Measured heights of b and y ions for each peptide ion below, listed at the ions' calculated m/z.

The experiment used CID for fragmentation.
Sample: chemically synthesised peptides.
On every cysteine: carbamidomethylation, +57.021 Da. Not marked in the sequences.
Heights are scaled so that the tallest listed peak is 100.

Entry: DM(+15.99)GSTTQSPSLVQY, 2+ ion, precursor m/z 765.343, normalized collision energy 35
737.28 <100> "b7+"
793.41 <88> "y7+"
1220.55 <81> "b12+"
310.14 <73> "y2+"
706.38 <70> "y6+"
824.31 <46> "b8+"
1121.48 <40> "b11+"
409.21 <16> "y3+"
1022.52 <12> "y9+"
1008.39 <12> "b10+"
609.22 <10> "b6+"
609.32 <10> "y5+"
508.17 <10> "b5+"
921.36 <10> "b9+"
921.47 <10> "y8+"
407.12 <8> "b4+"
1123.56 <8> "y10+"
522.29 <7> "y4+"
1348.60 <4> "b13+"
1210.59 <2> "y11+"
320.09 <2> "b3+"
263.07 <1> "b2+"
1267.62 <1> "y12+"
1414.65 <1> "y13+"

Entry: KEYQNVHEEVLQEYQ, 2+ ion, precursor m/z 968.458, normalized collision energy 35
895.42 <100> "b14++"
813.89 <71> "b13++"
1256.59 <26> "b10+"
1369.67 <26> "b11+"
762.38 <17> "b6+"
749.37 <16> "b12++"
1157.52 <16> "b9+"
1174.54 <15> "y9+"
1028.48 <13> "b8+"
899.44 <12> "b7+"
1497.73 <10> "b12+"
628.80 <9> "b10++"
685.34 <8> "b11++"
904.41 <6> "y14++"
663.31 <6> "b5+"
549.27 <5> "b4+"
680.33 <4> "y5+"
567.24 <4> "y4+"
421.21 <4> "b3+"
839.89 <3> "y13++"
694.33 <3> "y11++"
908.44 <3> "y7+"
1626.78 <2> "b13+"
1387.65 <2> "y11+"
779.39 <2> "y6+"
579.26 <2> "b9++"
1273.61 <2> "y10+"
439.18 <2> "y3+"
1678.77 <2> "y13+"
1037.48 <1> "y8+"
758.36 <1> "y12++"
1807.81 <1> "y14+"
310.14 <1> "y2+"
450.22 <1> "b7++"
1515.71 <1> "y12+"
1789.84 <1> "b14+"
637.31 <1> "y10++"

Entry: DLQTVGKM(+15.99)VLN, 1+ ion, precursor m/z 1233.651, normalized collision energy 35
677.37 <100> "y6+"
988.51 <72> "b9+"
614.31 <67> "b6+"
1101.60 <61> "b10+"
557.29 <60> "b5+"
889.44 <53> "b8+"
877.48 <34> "y8+"
1118.62 <26> "y10+"
742.41 <25> "b7+"
776.43 <24> "y7+"
458.22 <15> "b4+"
620.34 <13> "y5+"
1005.54 <8> "y9+"
492.25 <3> "y4+"
357.18 <3> "b3+"

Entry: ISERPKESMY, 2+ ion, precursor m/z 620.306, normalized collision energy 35
529.77 <100> "b9++"
529.20 <89> "y4+"
840.46 <43> "b7+"
520.25 <40> "y8++"
711.41 <29> "b6+"
486.27 <28> "b4+"
455.73 <24> "y7++"
356.21 <24> "b6++"
563.76 <22> "y9++"
754.34 <19> "y6+"
927.49 <16> "b8+"
910.45 <11> "y7+"
182.08 <9> "y1+"
1126.52 <8> "y9+"
1058.53 <8> "b9+"
313.12 <7> "y2+"
330.17 <6> "b3+"
1039.49 <5> "y8+"
400.15 <4> "y3+"
201.12 <3> "b2+"
377.68 <1> "y6++"
657.29 <1> "y5+"
583.32 <1> "b5+"
292.16 <1> "b5++"

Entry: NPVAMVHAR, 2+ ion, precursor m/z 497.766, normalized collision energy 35
684.36 <100> "y6+"
440.74 <61> "y8++"
613.32 <55> "y5+"
392.22 <37> "y7++"
311.17 <33> "b3+"
383.21 <32> "y3+"
482.28 <29> "y4+"
382.21 <24> "b4+"
783.43 <21> "y7+"
212.10 <13> "b2+"
612.32 <11> "b6+"
749.38 <11> "b7+"
246.16 <11> "y2+"
820.41 <10> "b8+"
513.25 <7> "b5+"
175.12 <6> "y1+"
307.17 <5> "y5++"
342.68 <3> "y6++"
410.71 <2> "b8++"
880.48 <1> "y8+"
375.19 <1> "b7++"

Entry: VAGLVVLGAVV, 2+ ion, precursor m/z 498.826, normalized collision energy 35
440.29 <100> "b5+"
458.30 <27> "y5+"
539.36 <16> "b6+"
879.57 <15> "b10+"
557.37 <14> "y6+"
780.50 <8> "b9+"
769.52 <8> "y8+"
341.22 <7> "b4+"
652.44 <6> "b7+"
345.21 <5> "y4+"
228.13 <4> "b3+"
656.43 <4> "y7+"
217.15 <3> "y2+"
171.11 <2> "b2+"
826.54 <2> "y9+"
897.58 <1> "y10+"

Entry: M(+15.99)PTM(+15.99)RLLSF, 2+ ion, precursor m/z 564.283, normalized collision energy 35
481.74 <100> "b8++"
438.23 <22> "b7++"
253.12 <19> "y2+"
875.45 <18> "b7+"
962.48 <17> "b8+"
166.09 <17> "y1+"
762.36 <11> "b6+"
442.24 <9> "y7++"
245.10 <8> "b2+"
493.18 <8> "b4+"
883.47 <7> "y7+"
782.42 <7> "y6+"
649.28 <5> "b5+"
479.29 <5> "y4+"
635.39 <5> "y5+"
366.20 <4> "y3+"
980.52 <4> "y8+"
346.14 <3> "b3+"
325.14 <2> "b5++"
318.20 <1> "y5++"